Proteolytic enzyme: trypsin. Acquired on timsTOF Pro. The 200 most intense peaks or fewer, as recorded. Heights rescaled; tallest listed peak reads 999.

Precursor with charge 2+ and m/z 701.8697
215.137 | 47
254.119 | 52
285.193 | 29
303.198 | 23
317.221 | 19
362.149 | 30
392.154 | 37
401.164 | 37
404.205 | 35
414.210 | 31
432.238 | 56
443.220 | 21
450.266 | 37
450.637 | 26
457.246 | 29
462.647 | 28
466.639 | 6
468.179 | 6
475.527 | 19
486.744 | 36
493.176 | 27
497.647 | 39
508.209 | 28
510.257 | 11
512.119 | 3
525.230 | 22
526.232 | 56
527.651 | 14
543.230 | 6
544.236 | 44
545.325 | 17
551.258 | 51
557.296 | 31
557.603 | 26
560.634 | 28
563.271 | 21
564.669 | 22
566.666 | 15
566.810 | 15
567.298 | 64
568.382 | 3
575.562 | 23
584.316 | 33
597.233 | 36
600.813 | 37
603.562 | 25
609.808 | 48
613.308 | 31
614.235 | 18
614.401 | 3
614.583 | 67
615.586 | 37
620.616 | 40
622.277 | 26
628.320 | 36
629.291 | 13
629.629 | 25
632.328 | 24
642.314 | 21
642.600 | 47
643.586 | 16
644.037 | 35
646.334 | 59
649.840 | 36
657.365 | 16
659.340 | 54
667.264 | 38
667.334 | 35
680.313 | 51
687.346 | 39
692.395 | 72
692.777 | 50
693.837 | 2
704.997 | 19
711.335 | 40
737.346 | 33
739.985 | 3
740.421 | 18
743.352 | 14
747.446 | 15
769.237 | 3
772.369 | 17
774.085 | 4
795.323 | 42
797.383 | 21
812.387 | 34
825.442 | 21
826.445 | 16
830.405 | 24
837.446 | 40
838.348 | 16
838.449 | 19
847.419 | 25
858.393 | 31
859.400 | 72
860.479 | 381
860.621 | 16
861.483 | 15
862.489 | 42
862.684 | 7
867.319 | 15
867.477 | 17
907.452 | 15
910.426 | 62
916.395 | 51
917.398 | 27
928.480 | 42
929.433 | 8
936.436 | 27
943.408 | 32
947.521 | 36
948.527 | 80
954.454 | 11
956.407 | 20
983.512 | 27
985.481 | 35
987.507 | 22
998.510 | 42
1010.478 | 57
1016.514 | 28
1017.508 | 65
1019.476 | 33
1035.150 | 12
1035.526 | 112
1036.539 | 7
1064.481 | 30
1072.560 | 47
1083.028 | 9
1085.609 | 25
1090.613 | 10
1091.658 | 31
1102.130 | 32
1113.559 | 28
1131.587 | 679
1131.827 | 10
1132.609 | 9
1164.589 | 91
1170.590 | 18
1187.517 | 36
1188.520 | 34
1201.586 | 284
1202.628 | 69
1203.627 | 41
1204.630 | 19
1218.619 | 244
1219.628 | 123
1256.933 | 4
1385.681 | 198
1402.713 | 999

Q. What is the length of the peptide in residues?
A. 14 residues long.

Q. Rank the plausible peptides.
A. SPSPSSPAFIEVGK
Estimated confidence: very likely

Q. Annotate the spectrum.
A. 303.20: y3; 432.24: y4; 525.23: b6-H2O; 543.23: b6; 545.33: y5; 557.30: y11-H2O(2+); 600.81: y12-H2O(2+); 609.81: y12(2+); 622.28: b7-H2O; 649.84: y13-NH3(2+); 692.40: y6; 711.34: b8; 858.39: b9; 860.48: y8; 861.48: y8+i; 947.52: y9; 1016.51: y10-H2O; 1017.51: y10-NH3; 1131.59: y11; 1201.59: y12-NH3; 1218.62: y12; 1219.63: y12+i; 1402.71: prec

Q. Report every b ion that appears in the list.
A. b6, b8 and b9.

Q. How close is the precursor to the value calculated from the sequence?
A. Theoretical m/z = 701.8643, thus error = +7.7 ppm.